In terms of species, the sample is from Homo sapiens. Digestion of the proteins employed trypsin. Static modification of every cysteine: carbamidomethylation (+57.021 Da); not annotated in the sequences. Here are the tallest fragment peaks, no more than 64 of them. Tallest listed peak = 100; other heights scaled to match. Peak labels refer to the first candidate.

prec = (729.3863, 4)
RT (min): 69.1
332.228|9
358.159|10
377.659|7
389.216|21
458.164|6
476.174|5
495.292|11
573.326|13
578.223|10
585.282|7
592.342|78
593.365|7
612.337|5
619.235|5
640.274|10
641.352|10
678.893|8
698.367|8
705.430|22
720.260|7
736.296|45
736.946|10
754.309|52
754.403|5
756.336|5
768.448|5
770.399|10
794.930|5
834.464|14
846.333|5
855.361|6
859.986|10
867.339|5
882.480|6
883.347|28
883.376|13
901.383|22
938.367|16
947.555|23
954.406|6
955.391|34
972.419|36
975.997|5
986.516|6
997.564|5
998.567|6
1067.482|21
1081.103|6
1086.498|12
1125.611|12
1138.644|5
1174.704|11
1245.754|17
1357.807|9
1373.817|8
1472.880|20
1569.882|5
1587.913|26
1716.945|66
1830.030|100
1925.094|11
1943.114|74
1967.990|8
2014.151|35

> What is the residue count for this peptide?
25 amino acid residues.

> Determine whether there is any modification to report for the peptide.
Negative.

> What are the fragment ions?
y3 at 332.228, y4 at 495.292, y5 at 592.342, y6 at 705.430, y7 at 834.464, y8 at 947.555, y10 at 1174.704, y11 at 1245.754, y12 at 1373.817, y13 at 1472.880, y13 2+ at 736.946, y14 at 1587.913, y15 at 1716.945, y16 at 1830.030, y17 at 1943.114, y18 at 2014.151, y19 2+ at 1081.103, b5 at 640.274, b6 at 754.309, b7 at 901.383, b8 at 972.419, b17 at 1967.990, y12-NH3 2+ at 678.893, y14-H2O at 1569.882, y17-H2O at 1925.094, y18-H2O 2+ at 998.567, b4-NH3 at 476.174, b6-H2O at 736.296, b7-H2O at 883.376, b8-H2O at 954.406, b8-NH3 at 955.391, b9-H2O at 1067.482, b17-NH3 2+ at 975.997, int(LED) at 358.159, int(PYK) at 389.216

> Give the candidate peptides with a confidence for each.
1. QYNSFNFALLEDVQAKVLEIPYKGK	99%

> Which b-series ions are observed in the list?
b5, b6, b7, b8 and b17.

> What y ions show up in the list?
y3, y4, y5, y6, y7, y8, y10, y11, y12, y13, y14, y15, y16, y17, y18 and y19.